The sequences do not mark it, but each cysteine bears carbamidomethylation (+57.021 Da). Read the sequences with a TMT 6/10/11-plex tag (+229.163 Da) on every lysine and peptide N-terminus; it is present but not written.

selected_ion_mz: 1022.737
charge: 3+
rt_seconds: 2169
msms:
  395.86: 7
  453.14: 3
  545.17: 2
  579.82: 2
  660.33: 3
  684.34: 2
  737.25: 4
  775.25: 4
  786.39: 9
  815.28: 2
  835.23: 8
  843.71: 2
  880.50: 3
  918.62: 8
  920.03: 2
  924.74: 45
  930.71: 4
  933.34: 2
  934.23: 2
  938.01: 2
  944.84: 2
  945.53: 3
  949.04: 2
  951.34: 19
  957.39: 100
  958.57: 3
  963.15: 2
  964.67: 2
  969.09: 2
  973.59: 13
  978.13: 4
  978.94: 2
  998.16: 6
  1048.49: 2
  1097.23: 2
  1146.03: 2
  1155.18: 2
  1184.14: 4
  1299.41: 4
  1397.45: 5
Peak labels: 395.86 = y3++ +GKK, 660.33 = b4, 775.25 = b5 +D, 1397.45 = b9, 786.39 = y10-H3PO4++, 1299.41 = b9-H3PO4
Putative IDs:
#1 EGEDDYYT(+79.97)DGEES(+79.97)S(+79.97)DDGKK - 0.80
#2 EGEDDYY(+79.97)TDGEES(+79.97)S(+79.97)DDGKK - 0.10
#3 EGEDDY(+79.97)YTDGEES(+79.97)S(+79.97)DDGKK - 0.05
Organism: Homo sapiens
Precursor neutral mass: 3065.189 Da

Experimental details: The sample was obtained from Homo sapiens. Sample details: strain: HEK293T; material: cells; extract: phosphopeptide enrichment (Fe-NTA); fraction: 2. Proteins were proteolysed with trypsin. Mass spectrometer Orbitrap Fusion Lumos, fragmentation CID. The fragment scans are low resolution (about ±0.5 m/z).